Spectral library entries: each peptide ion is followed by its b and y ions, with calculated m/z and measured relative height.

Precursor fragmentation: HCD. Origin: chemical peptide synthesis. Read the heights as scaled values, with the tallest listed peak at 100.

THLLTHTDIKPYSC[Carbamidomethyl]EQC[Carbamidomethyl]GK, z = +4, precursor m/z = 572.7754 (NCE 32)
147.113	18	y1
204.134	10	y2
239.114	100	b2
352.198	41	b3
364.165	15	y3
460.235	9	b8²⁺
465.282	11	b4
492.223	9	y4
529.238	5	y13³⁺
564.726	32	y9²⁺
566.330	8	b5
574.924	26	y14³⁺
599.626	5	b15³⁺
608.607	12	y15³⁺
621.266	18	y5
628.774	14	y10²⁺
642.312	6	b16³⁺
646.301	16	y16³⁺
683.996	38	y17³⁺
685.316	13	y11²⁺
742.829	10	y12²⁺
781.297	20	y6
793.353	36	y13²⁺
861.882	8	y14²⁺
868.329	40	y7
912.406	13	y15²⁺
919.463	5	b8
968.948	5	y16²⁺
1031.392	13	y8
1128.445	62	y9

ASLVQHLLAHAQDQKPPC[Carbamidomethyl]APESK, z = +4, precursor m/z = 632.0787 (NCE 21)
234.145	44	y2
272.160	8	b3
371.229	8	b4
443.210	21	y8²⁺
507.258	3	y9²⁺
531.588	4	y14³⁺
535.809	8	b10²⁺
555.267	5	y15³⁺
579.985	6	b16³⁺
630.656	9	y17³⁺
635.357	4	b12²⁺
676.342	24	y18³⁺
692.870	20	b13²⁺
719.029	32	y19³⁺
728.348	13	y13²⁺
752.051	22	y20³⁺
756.900	5	b14²⁺
764.723	100	b21³⁺
788.361	6	y7
789.746	10	y21³⁺
818.757	3	y22³⁺
820.947	11	b15²⁺
885.413	7	y8
933.552	3	b9

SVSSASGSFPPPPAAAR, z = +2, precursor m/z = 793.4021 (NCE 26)
175.119	1	y1
187.108	3	b2
246.156	1	y2
274.140	1	b3
317.193	1	y3
388.724	5	y8²⁺
432.209	2	b5
462.259	1	y9²⁺
485.283	2	y5
519.241	2	b6
576.262	1	b7
582.336	3	y6
663.294	2	b8
679.389	10	y7
700.352	1	y15²⁺
776.441	100	y8
810.363	3	b9
907.416	1	b10
923.510	12	y9
1004.468	1	b11
1010.542	5	y10
1067.563	9	y11
1101.521	1	b12
1154.595	11	y12
1225.632	2	y13
1312.664	1	y14
1399.696	1	y15